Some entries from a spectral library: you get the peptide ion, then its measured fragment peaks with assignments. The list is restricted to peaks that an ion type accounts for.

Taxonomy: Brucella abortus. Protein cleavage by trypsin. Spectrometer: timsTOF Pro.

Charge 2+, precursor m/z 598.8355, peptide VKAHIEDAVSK
<pre>
234.147 = 99 [y2]
333.210 = 52 [y3]
519.274 = 57 [y5]
549.301 = 412 [y10^2]
549.341 = 104 [b5]
648.322 = 121 [y6]
761.396 = 103 [y7]
793.413 = 50 [b7]
864.452 = 238 [b8]
898.455 = 69 [y8]
969.494 = 1000 [y9]
</pre>
ID confidence: almost certain, 99%